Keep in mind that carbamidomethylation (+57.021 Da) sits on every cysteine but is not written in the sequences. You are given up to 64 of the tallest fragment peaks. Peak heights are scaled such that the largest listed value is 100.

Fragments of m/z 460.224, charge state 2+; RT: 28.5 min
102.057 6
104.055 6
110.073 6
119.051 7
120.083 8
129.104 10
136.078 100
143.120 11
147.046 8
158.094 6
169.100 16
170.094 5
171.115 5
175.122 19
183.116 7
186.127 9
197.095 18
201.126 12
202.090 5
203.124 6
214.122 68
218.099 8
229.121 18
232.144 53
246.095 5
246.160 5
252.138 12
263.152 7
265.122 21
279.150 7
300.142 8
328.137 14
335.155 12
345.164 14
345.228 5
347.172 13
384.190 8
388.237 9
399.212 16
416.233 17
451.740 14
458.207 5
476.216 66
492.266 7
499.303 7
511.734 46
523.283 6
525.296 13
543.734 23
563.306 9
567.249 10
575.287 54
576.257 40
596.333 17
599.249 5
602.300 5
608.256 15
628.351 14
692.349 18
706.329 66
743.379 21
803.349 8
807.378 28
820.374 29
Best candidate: VNMVEDGR
Posterior probability: 0.99
Modified residues: none | Chemical formula: C36H62N12O14S | Share of listed intensity explained: 42% | Bonds covered: 7 of 7 | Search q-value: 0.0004 | Species: Brochothrix thermosphacta | Observed mass: 918.433 Da
Matched peaks: 102.057 -> imm E; 104.055 -> imm M; 158.094 -> y1-NH3; 175.122 -> y1; 186.127 -> a2; 197.095 -> b2-NH3; 214.122 -> b2; 218.099 -> internal NM-CO; 232.144 -> y2; 246.095 -> internal NM; 328.137 -> b3-NH3; 345.164 -> b3; 347.172 -> y3; 458.207 -> y4-H2O; 476.216 -> y4; 575.287 -> y5; 706.329 -> y6; 803.349 -> y7-NH3; 820.374 -> y7
Probably co-isolated: IDEAM[Oxidation]VAR, charge 2, m/z 460.74; its peaks: 229.121 -> b2; 246.160 -> y2; 345.228 -> y3; 492.266 -> y4; 563.306 -> y5; 692.349 -> y6; 807.378 -> y7

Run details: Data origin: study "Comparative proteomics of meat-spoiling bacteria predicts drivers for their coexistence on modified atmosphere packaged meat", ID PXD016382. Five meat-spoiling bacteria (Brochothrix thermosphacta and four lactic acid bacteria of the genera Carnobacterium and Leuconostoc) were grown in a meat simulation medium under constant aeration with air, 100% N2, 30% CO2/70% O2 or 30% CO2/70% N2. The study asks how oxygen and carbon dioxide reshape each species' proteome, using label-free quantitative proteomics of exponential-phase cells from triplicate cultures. Conditions of this sample: material: bacterial cells; medium: meat simulation medium; time: exponential growth phase. Proteins were cut into peptides with trypsin. Fragmentation by HCD; spectra measured on Q Exactive HF-X.